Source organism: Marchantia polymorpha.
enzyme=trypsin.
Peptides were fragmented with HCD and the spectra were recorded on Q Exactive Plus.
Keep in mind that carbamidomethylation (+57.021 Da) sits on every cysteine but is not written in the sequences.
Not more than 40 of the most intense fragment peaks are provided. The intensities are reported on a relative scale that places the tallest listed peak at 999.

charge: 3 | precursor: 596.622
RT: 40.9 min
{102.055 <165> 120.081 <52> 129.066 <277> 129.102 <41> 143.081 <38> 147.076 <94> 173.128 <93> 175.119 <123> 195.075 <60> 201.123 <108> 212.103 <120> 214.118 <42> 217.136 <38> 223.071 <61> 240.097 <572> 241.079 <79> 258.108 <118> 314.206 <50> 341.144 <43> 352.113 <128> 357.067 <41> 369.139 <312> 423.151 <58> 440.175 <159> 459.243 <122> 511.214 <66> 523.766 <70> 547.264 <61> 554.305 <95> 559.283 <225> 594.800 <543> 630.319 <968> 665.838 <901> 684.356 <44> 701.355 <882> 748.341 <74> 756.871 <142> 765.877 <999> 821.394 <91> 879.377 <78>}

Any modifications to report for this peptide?
The answer is no.

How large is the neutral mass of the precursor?
With 1.00728 as the proton mass, (m/z − 1.00728) × 3 = 1786.844 Da.

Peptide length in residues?
Residue count: 16.

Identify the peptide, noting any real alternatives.
EQEAAAAAESEEQLRR
Estimated probability: 0.99

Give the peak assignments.
ion	m/z
y14^2+	765.877
y11^2+	630.319
y12^2+	665.838
y13^2+	701.355
b2-H2O	240.097
y10^2+	594.800
b3-H2O	369.139
y9^2+	559.283
a1	102.055
b4-H2O	440.175
y14-H2O^2+	756.871
y1	175.119
y7^2+	459.243
b2	258.108
y15-NH3^2+	821.394
b2-NH3	241.079
y8^2+	523.766
b5-H2O	511.214
internal AAA	214.118
internal AA	143.081

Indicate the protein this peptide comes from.
UBX domain-containing protein (AXG93_3818s1540, A0A176VJP1), residues 811 to 826 (not unique: other genes encoding it, 1).